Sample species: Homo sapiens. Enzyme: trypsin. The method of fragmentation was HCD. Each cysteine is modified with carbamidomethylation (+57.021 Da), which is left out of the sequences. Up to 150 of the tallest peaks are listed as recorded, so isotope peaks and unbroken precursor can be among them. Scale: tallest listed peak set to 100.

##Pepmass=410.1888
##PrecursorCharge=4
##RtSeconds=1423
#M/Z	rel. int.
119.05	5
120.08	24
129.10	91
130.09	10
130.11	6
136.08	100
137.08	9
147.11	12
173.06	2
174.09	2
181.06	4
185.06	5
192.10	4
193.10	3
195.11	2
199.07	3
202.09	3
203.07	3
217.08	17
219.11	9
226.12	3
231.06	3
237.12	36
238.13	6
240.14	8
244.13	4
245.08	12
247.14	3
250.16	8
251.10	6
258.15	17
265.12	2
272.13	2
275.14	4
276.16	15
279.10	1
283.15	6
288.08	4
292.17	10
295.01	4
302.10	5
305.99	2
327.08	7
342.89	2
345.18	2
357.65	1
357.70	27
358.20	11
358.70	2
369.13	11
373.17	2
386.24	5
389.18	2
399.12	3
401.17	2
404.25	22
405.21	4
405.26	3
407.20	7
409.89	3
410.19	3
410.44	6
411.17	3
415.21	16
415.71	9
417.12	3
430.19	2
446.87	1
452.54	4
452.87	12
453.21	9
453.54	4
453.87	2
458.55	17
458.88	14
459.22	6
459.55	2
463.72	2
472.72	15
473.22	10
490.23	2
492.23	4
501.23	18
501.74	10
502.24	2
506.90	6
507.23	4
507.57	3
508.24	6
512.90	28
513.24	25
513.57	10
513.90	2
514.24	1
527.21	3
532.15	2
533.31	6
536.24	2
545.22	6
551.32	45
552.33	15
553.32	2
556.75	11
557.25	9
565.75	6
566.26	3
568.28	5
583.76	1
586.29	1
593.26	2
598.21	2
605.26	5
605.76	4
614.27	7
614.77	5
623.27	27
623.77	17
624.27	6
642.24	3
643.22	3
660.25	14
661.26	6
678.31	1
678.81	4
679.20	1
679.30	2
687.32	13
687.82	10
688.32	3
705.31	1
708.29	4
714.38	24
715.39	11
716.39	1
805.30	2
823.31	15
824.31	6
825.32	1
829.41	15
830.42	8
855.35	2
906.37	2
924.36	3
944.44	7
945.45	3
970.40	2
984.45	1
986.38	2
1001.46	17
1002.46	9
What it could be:
* TYKDEGN[Deamidated]DYFKEK (prob. 0.99)
PTMs: deamidation on N7; Monoisotopic mass: 1636.7257 Da; Intensity explained: 79%; Bond coverage: 12 of 12
Peaks accounted for: 120.08 -> immonium F, 129.10 -> y1-H2O, 130.09 -> y1-NH3, 130.11 -> y1-H2O isotope, 136.08 -> immonium Y, 137.08 -> immonium Y isotope, 147.11 -> y1, 173.06 -> int GN[Deamidated], 203.07 -> int N[Deamidated]D-CO, 217.08 -> int DE-CO, 231.06 -> int N[Deamidated]D, 237.12 -> a2, 238.13 -> a2 isotope, 244.13 -> int KD, 245.08 -> int DE, 251.10 -> int DY-CO, 258.15 -> y2-H2O, 265.12 -> b2, 276.16 -> y2, 279.10 -> int DY, 288.08 -> int GN[Deamidated]D, 292.17 -> int YK, 302.10 -> int DEG, 357.70 -> y5++, 358.20 -> y5++ isotope, 358.70 -> y5++ 2nd isotope, 373.17 -> int KDE, 386.24 -> y3-H2O, 404.25 -> y3, 405.21 -> int FKE, 405.26 -> y3 isotope, 407.20 -> int YKD, 410.19 -> parent++++, 410.44 -> parent++++ isotope, 415.21 -> y6++, 415.71 -> y6++ isotope, 417.12 -> int DEGN[Deamidated], 430.19 -> int KDEG, 458.55 -> y11+++, 458.88 -> y11+++ isotope, 459.22 -> y11+++ 2nd isotope, 459.55 -> y11+++ 3rd isotope, 463.72 -> y7-H2O++, 472.72 -> y7++, 473.22 -> y7++ isotope, 490.23 -> b4-H2O, 492.23 -> y8-H2O++, 501.23 -> y8++, 501.74 -> y8++ isotope, 502.24 -> y8++ 2nd isotope, 508.24 -> b4, 512.90 -> y12+++, 513.24 -> y12+++ isotope, 513.57 -> y12+++ 2nd isotope, 513.90 -> y12+++ 3rd isotope, 533.31 -> y4-H2O, 536.24 -> int YKDE, 551.32 -> y4, 552.33 -> y4 isotope, 553.32 -> y4 2nd isotope, 556.75 -> y9-H2O++, 557.25 -> y9-H2O++ isotope, 565.75 -> y9++, 566.26 -> y9++ isotope, 568.28 -> int YFKE, 614.27 -> y10-H2O++, 614.77 -> y10-H2O++ isotope, 623.27 -> y10++, 623.77 -> y10++ isotope, 624.27 -> y10++ 2nd isotope, 678.31 -> y11-H2O++, 687.32 -> y11++, 687.82 -> y11++ isotope, 688.32 -> y11++ 2nd isotope, 714.38 -> y5, 715.39 -> y5 isotope, 716.39 -> y5 2nd isotope, 829.41 -> y6, 830.42 -> y6 isotope, 924.36 -> b8, 944.44 -> y7, 945.45 -> y7 isotope, 1001.46 -> y8, 1002.46 -> y8 isotope